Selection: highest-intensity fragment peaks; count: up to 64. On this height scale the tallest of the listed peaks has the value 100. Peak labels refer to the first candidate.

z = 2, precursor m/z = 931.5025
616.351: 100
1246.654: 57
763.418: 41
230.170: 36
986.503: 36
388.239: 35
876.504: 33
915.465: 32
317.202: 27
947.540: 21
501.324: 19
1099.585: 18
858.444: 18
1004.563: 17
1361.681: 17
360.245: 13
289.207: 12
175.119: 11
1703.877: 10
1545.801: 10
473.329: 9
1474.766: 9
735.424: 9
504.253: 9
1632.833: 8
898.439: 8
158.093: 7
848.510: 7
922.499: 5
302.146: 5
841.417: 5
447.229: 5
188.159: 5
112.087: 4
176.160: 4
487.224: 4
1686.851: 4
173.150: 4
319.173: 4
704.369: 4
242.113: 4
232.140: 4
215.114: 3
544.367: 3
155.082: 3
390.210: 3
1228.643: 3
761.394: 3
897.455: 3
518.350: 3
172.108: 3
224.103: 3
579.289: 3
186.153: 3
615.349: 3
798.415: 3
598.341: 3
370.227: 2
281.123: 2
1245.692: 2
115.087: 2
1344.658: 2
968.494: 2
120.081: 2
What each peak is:
y1	175.12
y2	232.14
y3	319.17
y4	390.21
y5	447.23
y6	504.25
y8	704.37
y9	761.39
y10	858.44
y11	915.47
y12	986.50
y13	1099.59
y14	1246.65
y15	1361.68
y16	1474.77
y17	1545.80
b1	317.20
b2	388.24
b3	501.32
b4	616.35
b5	763.42
b6	876.50
b7	947.54
b8	1004.56
y1-NH3	158.09
y2-NH3	215.11
y3-NH3	302.15
y6-NH3	487.22
y10-NH3	841.42
y11-H2O	897.46
y11-NH3	898.44
y12-H2O	968.49
y14-H2O	1228.64
y15-NH3	1344.66
b2-H2O	370.23
b4-H2O	598.34
a1	289.21
a2	360.25
a3	473.33
a5	735.42
a6	848.51
p-H2O 2+	922.50
internal GP	155.08
internal PGS-H2O	224.10
internal PGS	242.11
Imm-R-NH3	112.09
Imm-F	120.08
intact tag	230.17
Peptide matches:
#1 (+229.16)-SALDFLAGPGSLGGASGR | almost certain, 99%
Share of listed intensity explained: 92%
Bond coverage: 16 of 17
Protein match: Cyclin-G-associated kinase (GAK, O14976)
Specificity: one end was not made by the enzyme
Stretches of unproven order: S11-L12

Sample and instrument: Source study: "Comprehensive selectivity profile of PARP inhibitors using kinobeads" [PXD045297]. Species of origin: Homo sapiens. Recorded for this sample: material: lysate mix of HEK293, K-562, HepG2 cells and placenta; method: kinobeads pull-down, TMT labelled. Proteolytic enzyme: trypsin.